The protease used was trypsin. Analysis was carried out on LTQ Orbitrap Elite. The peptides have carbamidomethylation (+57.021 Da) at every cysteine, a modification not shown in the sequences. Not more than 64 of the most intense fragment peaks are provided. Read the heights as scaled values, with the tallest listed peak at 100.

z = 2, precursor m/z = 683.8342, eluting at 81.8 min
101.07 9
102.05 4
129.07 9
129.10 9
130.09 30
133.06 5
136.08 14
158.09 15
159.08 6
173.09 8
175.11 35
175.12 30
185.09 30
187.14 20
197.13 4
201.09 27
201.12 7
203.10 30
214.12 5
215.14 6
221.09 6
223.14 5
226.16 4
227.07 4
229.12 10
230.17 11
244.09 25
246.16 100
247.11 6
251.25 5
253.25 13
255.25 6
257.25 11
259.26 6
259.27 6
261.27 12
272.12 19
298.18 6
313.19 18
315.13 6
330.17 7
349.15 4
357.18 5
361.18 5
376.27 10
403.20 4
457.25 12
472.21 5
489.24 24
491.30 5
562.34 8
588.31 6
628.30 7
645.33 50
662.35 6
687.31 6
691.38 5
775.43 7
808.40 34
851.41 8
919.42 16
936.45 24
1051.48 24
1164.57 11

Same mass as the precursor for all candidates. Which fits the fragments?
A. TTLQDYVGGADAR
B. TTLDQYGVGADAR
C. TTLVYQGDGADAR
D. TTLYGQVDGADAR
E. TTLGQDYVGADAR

Best fit: B
Matched b and y ions stand at 9 for A, 11 for B, 7 for C, 7 for D and 8 for E.

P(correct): 99%
Peak annotations:
175.12	y1
246.16	y2
361.18	y3
489.24	y5
588.31	y6
645.33	y7
808.40	y8
936.45	y9
1051.48	y10
1164.57	y11
203.10	b2
158.09	y1-NH3
472.21	y5-NH3
628.30	y7-NH3
919.42	y9-NH3
185.09	b2-H2O
298.18	b3-H2O
175.11	a2
129.07	GA internal
187.14	TL-CO internal
197.13	TL-H2O internal
201.12	LD-CO internal
214.12	GVG internal
215.14	TL internal
221.09	YG internal
229.12	LD internal
244.09	DQ internal
315.13	GADA internal
330.17	TLD internal
349.15	QYG internal
357.18	LDQ internal
101.07	Q immonium
136.08	Y immonium